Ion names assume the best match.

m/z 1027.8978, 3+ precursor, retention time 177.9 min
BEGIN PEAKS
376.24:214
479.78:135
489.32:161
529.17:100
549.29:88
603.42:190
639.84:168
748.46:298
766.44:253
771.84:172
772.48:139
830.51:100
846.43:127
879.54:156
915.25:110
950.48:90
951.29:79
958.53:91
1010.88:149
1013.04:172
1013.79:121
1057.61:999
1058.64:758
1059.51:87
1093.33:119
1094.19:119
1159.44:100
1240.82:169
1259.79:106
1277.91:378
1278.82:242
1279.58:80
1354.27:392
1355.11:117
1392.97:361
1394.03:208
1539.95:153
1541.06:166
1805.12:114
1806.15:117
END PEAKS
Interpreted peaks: 1057.61 = b9, 1058.64 = b9+i, 1277.91 = y9, 1392.97 = y10, 748.46 = y4-H2O, 766.44 = y4, 1278.82 = y9+i, 376.24 = y1, 1394.03 = y10+i, 603.42 = y3, 771.84 = b14^2, 1013.04 = y16^2, 639.84 = y9^2, 1541.06 = y11+i, 489.32 = y2, 879.54 = y5, 1539.95 = y11, 479.78 = b8^2, 1093.33 = b20-H2O^2, 915.25 = y14^2, 1259.79 = y9-H2O, 830.51 = b6, 958.53 = b8, 950.48 = y6, 549.29 = b3
Plausible peptides:
  [TMT6plex]-TFAPAIAGVPVSMAFDPETALYNLK[TMT6plex] (secure)
Modified residues: a TMT 6/10/11-plex tag on the N-terminus and a TMT 6/10/11-plex tag on K25; Formula: C138[13C]8H227N29[15N]2O39S; Precursor error: +1.7 ppm; Matched intensity: 75%; Bonds covered: 14 of 24; From protein: Glycoside hydrolase (PAPYR_1155, A0ABQ8US91); Organism: Paratrimastix pyriformis; Observed mass: 3080.672 Da; Residues the ladder does not order: T1-A3, P4-I6, A7-G8, P10-V11, S12-A14, P17-T19

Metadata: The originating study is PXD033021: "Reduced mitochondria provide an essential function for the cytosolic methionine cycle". The origin of the sample is Paratrimastix pyriformis. Experimental condition: material: cells; tmt channels: differential centrifugation subcellular fractions (LOPIT). Digestion was done with trypsin. Acquisition details: instrument Orbitrap Fusion, fragmentation CID. MS2 resolution: low (0.5 m/z tolerance).